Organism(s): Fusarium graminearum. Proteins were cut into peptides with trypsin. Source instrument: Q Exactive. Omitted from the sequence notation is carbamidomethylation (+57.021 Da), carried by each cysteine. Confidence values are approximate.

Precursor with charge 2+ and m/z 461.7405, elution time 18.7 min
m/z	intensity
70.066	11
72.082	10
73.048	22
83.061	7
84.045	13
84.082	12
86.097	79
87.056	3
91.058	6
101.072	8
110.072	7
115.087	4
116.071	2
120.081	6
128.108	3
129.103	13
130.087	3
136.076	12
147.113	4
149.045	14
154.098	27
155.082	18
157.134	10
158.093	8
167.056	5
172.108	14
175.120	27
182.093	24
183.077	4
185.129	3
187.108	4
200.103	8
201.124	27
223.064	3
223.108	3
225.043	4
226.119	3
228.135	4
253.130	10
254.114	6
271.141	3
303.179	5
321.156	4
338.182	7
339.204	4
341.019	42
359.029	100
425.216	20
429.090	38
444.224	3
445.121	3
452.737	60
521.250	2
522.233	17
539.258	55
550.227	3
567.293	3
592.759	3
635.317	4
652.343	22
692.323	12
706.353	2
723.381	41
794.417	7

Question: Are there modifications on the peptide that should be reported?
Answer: Modifications to report: none.

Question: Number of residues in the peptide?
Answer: It contains 8 residues.

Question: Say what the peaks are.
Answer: 175.12 is y1; 338.18 is y2; 425.22 is y3; 539.26 is y4; 652.34 is y5; 723.38 is y6; 794.42 is y7; 200.10 is b2; 271.14 is b3; 158.09 is y1-NH3; 321.16 is y2-NH3; 521.25 is y4-H2O; 522.23 is y4-NH3; 635.32 is y5-NH3; 706.35 is y6-NH3; 182.09 is b2-H2O; 183.08 is b2-NH3; 253.13 is b3-H2O; 254.11 is b3-NH3; 567.29 is b6-H2O; 101.07 is a1; 172.11 is a2; 452.74 is parent-H2O^2+; 157.13 is internal AL-CO; 185.13 is internal AL; 228.14 is internal LN; 84.05 is Q-NH3 immonium; 86.10 is L/I immonium; 87.06 is N immonium; 136.08 is Y immonium

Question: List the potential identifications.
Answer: QAALNSYR [firm]

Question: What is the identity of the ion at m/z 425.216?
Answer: The peak at m/z 425.216 comes from y3, that is, the last 3 residues (SYR), charge 1+.

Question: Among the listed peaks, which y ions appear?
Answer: y1, y2, y3, y4, y5, y6 and y7.

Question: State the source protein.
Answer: AAA+ ATPase domain-containing protein (FUG_LOCUS257680, A0A2H3GAD3, Gibberella zeae), residues 8 to 15.